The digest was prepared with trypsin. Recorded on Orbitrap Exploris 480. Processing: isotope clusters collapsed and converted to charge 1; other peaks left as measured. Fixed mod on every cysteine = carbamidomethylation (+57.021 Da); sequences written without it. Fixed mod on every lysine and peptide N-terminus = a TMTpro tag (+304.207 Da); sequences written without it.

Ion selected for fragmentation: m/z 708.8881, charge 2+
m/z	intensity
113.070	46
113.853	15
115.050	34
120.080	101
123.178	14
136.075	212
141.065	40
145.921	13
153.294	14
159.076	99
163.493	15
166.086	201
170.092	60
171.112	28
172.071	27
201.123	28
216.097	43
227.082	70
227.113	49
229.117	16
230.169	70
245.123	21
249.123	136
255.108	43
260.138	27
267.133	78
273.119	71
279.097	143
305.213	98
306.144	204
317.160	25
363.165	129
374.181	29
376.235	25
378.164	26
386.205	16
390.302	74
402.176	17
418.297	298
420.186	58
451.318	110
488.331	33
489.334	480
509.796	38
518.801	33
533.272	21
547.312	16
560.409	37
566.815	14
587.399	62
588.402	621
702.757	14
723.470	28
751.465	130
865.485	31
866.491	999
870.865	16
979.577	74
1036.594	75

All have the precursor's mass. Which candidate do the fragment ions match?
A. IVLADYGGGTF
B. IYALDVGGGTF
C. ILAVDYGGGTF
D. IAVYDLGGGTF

Which one? D, IAVYDLGGGTF.

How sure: 0.99
Matched peaks:
| m/z | ion |
|---|---|
| 115.05 | int(GG) |
| 120.08 | immonium F |
| 136.08 | immonium Y |
| 141.07 | int(GT-H2O) |
| 159.08 | int(GT) |
| 166.09 | y1 |
| 171.11 | int(AV) |
| 172.07 | int(GGG) |
| 201.12 | int(DL-CO) |
| 216.10 | int(GGT) |
| 229.12 | int(DL) |
| 249.12 | y2-H2O |
| 267.13 | y2 |
| 273.12 | int(GGGT) |
| 279.10 | int(YD) |
| 305.21 | cleaved tag |
| 306.14 | y3-H2O |
| 363.17 | y4-H2O |
| 378.16 | int(VYD) |
| 390.30 | a1 |
| 418.30 | b1 |
| 420.19 | y5-H2O |
| 489.33 | b2 |
| 533.27 | y6-H2O |
| 560.41 | a3 |
| 588.40 | b3 |
| 723.47 | a4 |
| 751.47 | b4 |
| 866.49 | b5 |
| 979.58 | b6 |
| 1036.59 | b7 |